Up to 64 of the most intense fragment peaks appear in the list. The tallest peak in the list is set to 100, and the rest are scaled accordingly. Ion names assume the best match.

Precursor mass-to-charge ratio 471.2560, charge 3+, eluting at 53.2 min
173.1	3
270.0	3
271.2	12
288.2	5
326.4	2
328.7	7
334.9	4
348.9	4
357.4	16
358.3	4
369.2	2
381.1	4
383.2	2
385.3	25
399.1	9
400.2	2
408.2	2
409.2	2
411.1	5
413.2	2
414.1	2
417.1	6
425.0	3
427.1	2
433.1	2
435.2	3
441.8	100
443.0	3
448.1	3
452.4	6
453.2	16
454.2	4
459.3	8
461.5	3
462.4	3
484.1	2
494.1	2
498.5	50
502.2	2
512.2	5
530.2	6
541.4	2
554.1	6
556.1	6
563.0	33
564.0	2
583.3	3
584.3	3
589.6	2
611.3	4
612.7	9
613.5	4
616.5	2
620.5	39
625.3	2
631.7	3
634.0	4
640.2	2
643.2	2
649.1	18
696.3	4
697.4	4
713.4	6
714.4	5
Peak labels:
y6²⁺: 385.3
y7²⁺ +L: 441.8
y8²⁺ +I: 498.5
y9²⁺ +E: 563.0
y10²⁺ +D: 620.5
y11²⁺ +G: 649.1
b2 +N(+0.98)G: 173.1
b3 +D: 288.2
b4 +E: 417.1
b5 +I: 530.2
b6 +L: 643.2
b4-H2O: 399.1
y4²⁺ or b3-NH3: 271.2
Potential peptides:
1) N(+0.98)GDEILIDLPRR: very high
PTMs: deamidation on N1 | Elemental formula: C60H102N18O21 | Calculated monoisotopic mass: 1410.7467 Da | Precursor error: -0.4 ppm | Bonds covered: 6 of 11 | Measured neutral mass: 1410.746 Da

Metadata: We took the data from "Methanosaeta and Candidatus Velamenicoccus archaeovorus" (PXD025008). Conditions of this sample: run type: fraction series; organism: Methanosaeta and Candidatus Velamenicoccus archaeovorus (enrichment culture); material: cells; medium: methanogenic medium with limonene as carbon source; extract: 10 000 S pellet (10kS cells); fraction: gel slice 01. Proteins were cut into peptides with trypsin. Fragmentation was carried out by CID, with LTQ Orbitrap Velos as the instrument. MS2 resolution: low (0.5 m/z tolerance).